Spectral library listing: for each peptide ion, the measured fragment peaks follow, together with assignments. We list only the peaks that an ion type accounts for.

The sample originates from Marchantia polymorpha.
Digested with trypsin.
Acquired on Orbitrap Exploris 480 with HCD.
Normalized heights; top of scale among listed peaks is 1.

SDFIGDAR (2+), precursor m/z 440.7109
120.0805,1.00 [immonium F] 158.0920,0.04 [y1-NH3] 175.0711,0.15 [a2] 175.1187,0.12 [y1] 203.0658,0.18 [b2]
229.1293,0.05 [y2-NH3] 233.1642,0.16 [int. FI-CO] 246.1556,0.83 [y2] 261.1596,0.02 [int. FI] 332.1242,0.02 [b3-H2O]
350.1339,0.09 [b3] 357.1774,0.03 [int. IGDA] 361.1823,0.03 [y3] 401.1775,0.02 [y4-NH3] 418.2035,0.45 [y4]
514.2614,0.02 [y5-NH3] 531.2872,0.33 [y5] 678.3557,0.24 [y6] 793.3799,0.04 [y7]
ID confidence: 0.99

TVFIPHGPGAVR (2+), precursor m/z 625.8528
120.0806,0.16 [immonium F] 173.1282,0.20 [a2] 175.1189,0.04 [y1] 201.1231,0.42 [b2] 207.1238,0.03 [int. PH-CO]
233.1644,0.08 [int. FI-CO] 235.1185,0.08 [int. PH] 261.1590,0.02 [int. FI] 292.1398,0.02 [int. PHG] 347.1924,0.13 [y7²⁺]
348.1913,0.31 [b3] 395.7189,0.18 [y8²⁺] 452.2601,0.02 [y9²⁺] 499.2955,0.05 [y5] 525.7939,0.02 [y10²⁺]
539.2930,0.02 [y6-NH3] 556.3190,0.18 [y6] 693.3784,0.09 [y7] 773.4039,0.05 [y8-NH3] 790.4304,1.00 [y8]
903.5158,0.05 [y9] 1050.5828,0.13 [y10]
ID confidence: 0.99

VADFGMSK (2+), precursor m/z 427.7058
120.0806,0.11 [immonium F] 129.1020,0.28 [y1-H2O] 130.0859,0.08 [y1-NH3] 143.1177,1.00 [a2] 147.1128,0.15 [y1]
171.1126,0.50 [b2] 187.0710,0.06 [int. AD] 286.1395,0.11 [b3] 320.1239,0.15 [int. DFG] 365.1843,0.09 [y3]
422.2058,0.25 [y4] 569.2742,0.38 [y5] 684.3007,0.46 [y6] 755.3376,0.44 [y7]
ID confidence: 0.85